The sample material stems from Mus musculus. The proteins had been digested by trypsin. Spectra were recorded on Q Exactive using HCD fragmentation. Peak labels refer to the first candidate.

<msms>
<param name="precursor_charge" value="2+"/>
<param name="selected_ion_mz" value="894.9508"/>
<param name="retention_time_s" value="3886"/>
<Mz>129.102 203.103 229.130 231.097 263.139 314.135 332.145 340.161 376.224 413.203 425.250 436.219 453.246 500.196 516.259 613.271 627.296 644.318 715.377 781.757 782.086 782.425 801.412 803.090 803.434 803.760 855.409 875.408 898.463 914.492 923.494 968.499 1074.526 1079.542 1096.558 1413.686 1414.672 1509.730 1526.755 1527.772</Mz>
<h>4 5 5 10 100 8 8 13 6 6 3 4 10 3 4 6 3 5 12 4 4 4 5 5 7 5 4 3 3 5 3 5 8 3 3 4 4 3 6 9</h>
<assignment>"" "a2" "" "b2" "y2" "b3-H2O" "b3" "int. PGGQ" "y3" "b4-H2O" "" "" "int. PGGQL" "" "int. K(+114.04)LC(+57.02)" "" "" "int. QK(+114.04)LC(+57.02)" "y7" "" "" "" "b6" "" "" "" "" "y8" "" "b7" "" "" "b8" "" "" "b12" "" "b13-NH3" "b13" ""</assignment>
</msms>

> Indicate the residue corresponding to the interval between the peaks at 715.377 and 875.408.
Delta = 160.031; match: cysteine (C) with carbamidomethylation (residue mass 160.031).

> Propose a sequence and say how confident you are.
TETVQK(+114.04)LC(+57.02)PGGQLPF
Probability: 99%

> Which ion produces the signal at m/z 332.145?
Peak m/z 332.145 -> b3: the first 3 residues (TET), charge 1+.

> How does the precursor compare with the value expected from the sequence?
Error -0.3 ppm vs. calculated m/z 894.9511.

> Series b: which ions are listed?
b2, b3, b6, b7, b8, b12 and b13.